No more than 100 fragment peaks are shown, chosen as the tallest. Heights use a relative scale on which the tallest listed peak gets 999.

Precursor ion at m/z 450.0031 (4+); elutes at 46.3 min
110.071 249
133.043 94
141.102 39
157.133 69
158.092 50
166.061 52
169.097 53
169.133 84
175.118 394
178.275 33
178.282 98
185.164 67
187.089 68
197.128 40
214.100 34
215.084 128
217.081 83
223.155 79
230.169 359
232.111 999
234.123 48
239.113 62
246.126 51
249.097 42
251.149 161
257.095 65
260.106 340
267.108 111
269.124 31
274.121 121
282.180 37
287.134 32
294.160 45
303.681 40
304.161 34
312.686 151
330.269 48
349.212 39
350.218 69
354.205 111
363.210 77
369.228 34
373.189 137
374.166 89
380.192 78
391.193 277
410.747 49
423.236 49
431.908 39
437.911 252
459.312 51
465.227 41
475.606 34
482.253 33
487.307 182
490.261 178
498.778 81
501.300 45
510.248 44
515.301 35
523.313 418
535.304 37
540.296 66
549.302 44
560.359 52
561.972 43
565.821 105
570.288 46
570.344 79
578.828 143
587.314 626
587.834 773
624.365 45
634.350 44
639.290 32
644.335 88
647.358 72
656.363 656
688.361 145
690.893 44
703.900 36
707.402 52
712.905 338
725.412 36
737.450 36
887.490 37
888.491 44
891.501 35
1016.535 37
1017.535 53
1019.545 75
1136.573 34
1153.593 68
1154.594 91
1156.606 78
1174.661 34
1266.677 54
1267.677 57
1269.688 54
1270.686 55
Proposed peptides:
1) LC[Carbamidomethyl]VLHEK[TMT6plex]TPVSER	99%
Modifications: carbamidomethylation on C2 and a TMT 6/10/11-plex tag on K7
Chemical formula: C75[13C]4H134N21[15N]O23S
Monoisotopic mass: 1795.9817 Da
Precursor error: +0.9 ppm
Share of listed intensity explained: 73%
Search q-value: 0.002
Neutral mass: 1795.983 Da
Order not shown by the fragments: none
Peak identities: {"110.07": "imm H", "133.04": "imm C(cam)", "158.09": "y1-NH3+", "169.13": "internal PV-CO", "175.12": "y1+", "197.13": "internal PV", "217.08": "internal SE", "223.16": "internal LH-CO", "230.17": "cleaved tag", "232.11": "internal C[Carbamidomethyl]V-CO", "239.11": "internal HE-CO", "246.13": "a2+", "249.10": "internal HE-H2O", "251.15": "internal LH", "260.11": "internal C[Carbamidomethyl]V", "267.11": "internal HE", "274.12": "b2+", "287.13": "y2-NH3+", "294.16": "y5++", "304.16": "y2+", "349.21": "y7+++", "350.22": "internal VLH", "373.19": "b3+", "374.17": "y3-NH3+", "380.19": "internal LHE", "391.19": "y3+", "437.91": "y9+++", "459.31": "internal K[TMT6plex]T", "475.61": "y10+++", "487.31": "internal EK[TMT6plex]", "490.26": "y4+", "510.25": "internal C[Carbamidomethyl]VLH", "523.31": "y7++", "561.97": "y12+++", "570.29": "y5-NH3+", "578.83": "y8-H2O++", "587.31": "y5+", "587.83": "y8++", "624.37": "internal HEK[TMT6plex]", "647.36": "y9-H2O++", "656.36": "y9++", "688.36": "y6+", "703.90": "b10++", "712.91": "y10++", "725.41": "internal HEK[TMT6plex]T", "737.45": "internal LHEK[TMT6plex]", "1174.66": "y8+"}

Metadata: Species listed for the study: Canis lupus familiaris and Angiostrongylus vasorum. Recorded for this sample: material: plasma (citrate); health: healthy; tmt channels: Angiostrongylus vasorum ESP-treated and PBS control, 5 dogs each; extract: post-polymer N-terminal peptides (TAILS). Peptides were produced with trypsin as the protease. These are HCD spectra acquired on Orbitrap Fusion Lumos.